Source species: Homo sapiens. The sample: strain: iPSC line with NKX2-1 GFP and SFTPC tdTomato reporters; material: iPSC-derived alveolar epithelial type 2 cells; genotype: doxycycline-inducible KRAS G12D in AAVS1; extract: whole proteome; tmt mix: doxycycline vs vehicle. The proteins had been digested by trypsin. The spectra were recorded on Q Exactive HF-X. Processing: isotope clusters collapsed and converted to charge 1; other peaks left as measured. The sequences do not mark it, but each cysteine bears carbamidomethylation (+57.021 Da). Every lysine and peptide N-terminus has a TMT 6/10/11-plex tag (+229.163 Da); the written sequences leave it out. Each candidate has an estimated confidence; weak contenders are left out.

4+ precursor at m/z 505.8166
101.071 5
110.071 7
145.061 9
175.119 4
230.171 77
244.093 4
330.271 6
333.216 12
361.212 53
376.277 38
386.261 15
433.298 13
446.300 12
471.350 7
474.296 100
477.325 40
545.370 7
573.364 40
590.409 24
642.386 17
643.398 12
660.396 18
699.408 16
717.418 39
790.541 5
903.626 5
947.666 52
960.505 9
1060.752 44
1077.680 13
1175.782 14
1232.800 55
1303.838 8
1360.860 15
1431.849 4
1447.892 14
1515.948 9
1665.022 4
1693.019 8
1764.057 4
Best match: MLVSGAGDIKLTK (99%)
Mods: only the fixed ones
Chemical formula: C82[13C]12H165N18[15N]3O24S
Precursor mass error: +0.1 ppm
Explained intensity: 88%
Precursor neutral mass: 2019.237 Da
Assignments:
mz,ion
145.061,SG internal
230.171,cleaved tag
244.093,AGD internal
333.216,a1
361.212,b1
376.277,y1
446.300,a2
471.350,IK internal
474.296,b2
477.325,y2
545.370,a3
573.364,b3
590.409,y3
642.386,b4-H2O
643.398,GDIK internal
660.396,b4
699.408,b5-H2O
717.418,b5
947.666,y4
960.505,b8
1060.752,y5
1175.782,y6
1232.800,y7
1303.838,y8
1360.860,y9
1447.892,y10